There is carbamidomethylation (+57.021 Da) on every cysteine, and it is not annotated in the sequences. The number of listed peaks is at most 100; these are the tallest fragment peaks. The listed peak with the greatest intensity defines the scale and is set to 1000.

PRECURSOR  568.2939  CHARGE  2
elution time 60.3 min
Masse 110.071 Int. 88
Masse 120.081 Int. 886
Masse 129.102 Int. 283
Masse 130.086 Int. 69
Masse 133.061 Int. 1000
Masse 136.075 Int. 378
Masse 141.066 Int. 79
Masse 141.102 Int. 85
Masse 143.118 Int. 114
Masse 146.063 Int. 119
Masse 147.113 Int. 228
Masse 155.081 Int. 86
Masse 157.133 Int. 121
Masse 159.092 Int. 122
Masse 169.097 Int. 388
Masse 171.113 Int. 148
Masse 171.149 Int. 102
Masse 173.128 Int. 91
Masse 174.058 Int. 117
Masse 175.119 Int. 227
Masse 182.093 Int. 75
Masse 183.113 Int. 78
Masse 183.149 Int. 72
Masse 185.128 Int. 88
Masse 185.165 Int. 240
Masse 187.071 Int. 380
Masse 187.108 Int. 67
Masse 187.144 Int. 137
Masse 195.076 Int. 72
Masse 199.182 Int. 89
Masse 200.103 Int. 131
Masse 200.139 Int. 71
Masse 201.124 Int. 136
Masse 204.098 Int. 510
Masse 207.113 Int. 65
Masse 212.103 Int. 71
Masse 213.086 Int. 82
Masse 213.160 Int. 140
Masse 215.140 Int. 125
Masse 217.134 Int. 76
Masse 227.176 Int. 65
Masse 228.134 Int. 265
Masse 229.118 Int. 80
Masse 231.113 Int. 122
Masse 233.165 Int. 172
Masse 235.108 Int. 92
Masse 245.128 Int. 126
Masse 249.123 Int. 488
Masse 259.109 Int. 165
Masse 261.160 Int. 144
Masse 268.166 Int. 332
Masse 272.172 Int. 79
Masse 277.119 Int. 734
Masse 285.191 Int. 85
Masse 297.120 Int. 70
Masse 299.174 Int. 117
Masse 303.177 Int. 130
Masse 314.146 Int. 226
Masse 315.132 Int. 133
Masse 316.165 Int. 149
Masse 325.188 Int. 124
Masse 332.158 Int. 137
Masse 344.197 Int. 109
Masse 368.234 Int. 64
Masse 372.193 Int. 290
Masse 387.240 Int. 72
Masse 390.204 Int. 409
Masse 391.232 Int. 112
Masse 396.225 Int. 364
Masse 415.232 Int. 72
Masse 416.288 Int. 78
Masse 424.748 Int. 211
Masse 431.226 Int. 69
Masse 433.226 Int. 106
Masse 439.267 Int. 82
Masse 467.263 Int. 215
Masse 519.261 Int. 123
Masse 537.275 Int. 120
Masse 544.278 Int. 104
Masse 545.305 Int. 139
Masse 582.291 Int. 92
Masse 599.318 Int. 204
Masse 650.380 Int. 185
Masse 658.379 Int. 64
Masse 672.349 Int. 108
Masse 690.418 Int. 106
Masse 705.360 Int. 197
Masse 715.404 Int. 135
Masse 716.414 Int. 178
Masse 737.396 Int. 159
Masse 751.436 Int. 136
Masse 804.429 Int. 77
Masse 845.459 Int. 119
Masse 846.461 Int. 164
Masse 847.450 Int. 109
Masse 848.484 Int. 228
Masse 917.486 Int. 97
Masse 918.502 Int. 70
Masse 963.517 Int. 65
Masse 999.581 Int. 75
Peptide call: EFIFPAVQAN
Probability: 99%
Other candidates: n/a
Mods: none; Theoretical neutral mass: 1134.5710 Da; Backbone bonds with an ion: 7 of 9; Termini: one end was not made by the enzyme
Labelled peaks: 133.06 -> y1+; 204.10 -> y2+; 332.16 -> y3+; 431.23 -> y4+; 599.32 -> y6+; 277.12 -> b2+; 390.20 -> b3+; 537.28 -> b4+; 705.36 -> b6+; 804.43 -> b7+; 187.07 -> y2-NH3+; 314.15 -> y3-H2O+; 315.13 -> y3-NH3+; 582.29 -> y6-NH3+; 259.11 -> b2-H2O+; 372.19 -> b3-H2O+; 519.26 -> b4-H2O+; 249.12 -> a2+; 268.17 -> int. PAV; 299.17 -> int. AVQ; 316.17 -> int. FPA; 396.23 -> int. PAVQ; 415.23 -> int. FPAV; 467.26 -> int. PAVQA; 120.08 -> imm. F

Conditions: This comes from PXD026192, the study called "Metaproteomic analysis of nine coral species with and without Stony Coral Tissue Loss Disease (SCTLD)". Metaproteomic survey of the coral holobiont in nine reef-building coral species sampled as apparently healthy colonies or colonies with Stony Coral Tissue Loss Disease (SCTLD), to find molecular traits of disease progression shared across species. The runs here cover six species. Conditions of this sample: organism: Meandrina meandrites; material: coral nubbin (tissue with skeleton). For digestion, trypsin was used. The mass spectrometer used for acquisition was Orbitrap Fusion Lumos.